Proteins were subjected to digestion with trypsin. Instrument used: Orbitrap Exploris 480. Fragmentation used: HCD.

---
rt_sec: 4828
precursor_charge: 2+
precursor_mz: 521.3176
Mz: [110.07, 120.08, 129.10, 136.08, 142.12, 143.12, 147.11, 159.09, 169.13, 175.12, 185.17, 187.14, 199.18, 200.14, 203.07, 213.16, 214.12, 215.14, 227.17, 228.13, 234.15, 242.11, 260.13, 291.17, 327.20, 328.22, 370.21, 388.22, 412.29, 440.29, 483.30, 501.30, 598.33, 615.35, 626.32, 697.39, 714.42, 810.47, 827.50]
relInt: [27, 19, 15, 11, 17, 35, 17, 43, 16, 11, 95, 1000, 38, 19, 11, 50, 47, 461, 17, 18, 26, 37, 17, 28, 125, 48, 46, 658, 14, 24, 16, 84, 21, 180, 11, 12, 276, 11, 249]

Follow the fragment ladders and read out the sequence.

The 2+ precursor ion, m/z 521.3176, has neutral mass 1040.621 Da.

For the y series, read from the C-terminus and start from water plus a proton (19.018):
y1 147.11: +128.09 = K
y2 234.15: +87.04 = S
y3 291.17: +57.02 = G
y4 388.22: +97.05 = P
y5 501.30: +113.08 = L/I
y6 615.35: +114.05 = N
y7 714.42: +99.07 = V
y8 827.50: +113.08 = L/I
Beyond the last y ion, up to the whole peptide (MH+): 214.13 = a gap that may be L/I + T (this step gives no order)

b ladder, starting at 1.007 for a proton, read from the N-terminus:
b2 215.14: +214.13 = a gap that may be L/I + T (this step gives no order)
b3 328.22: +113.08 = L/I

So far the sequence reads [214.13]LVNLPGSK, with masses in place of the unread parts. Any L could be I.

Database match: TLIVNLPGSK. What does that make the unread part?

TL accounts for the 214.13 gap (calc. 214.132).
Its calculated mass is 1040.623 Da, and the precursor gives 1040.621.

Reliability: 99%
Labelled peaks:
a2 187.14
y4 388.22
b2 215.14
y7 714.42
y8 827.50
y6 615.35
IVN internal 327.20
IV-28 internal 185.17
y5 501.30
IV internal 213.16
b3 328.22
VN internal 214.12
y4-18 370.21
LI-28 internal 199.18
PGS internal 242.11
y3 291.17
y2 234.15
LIVN internal 440.29
y6-17 598.33
NL-28 internal 200.14
NL internal 228.13
y1 147.11
LI internal 227.17
y5-18 483.30
y1-18 129.10
y7-17 697.39
y8-17 810.47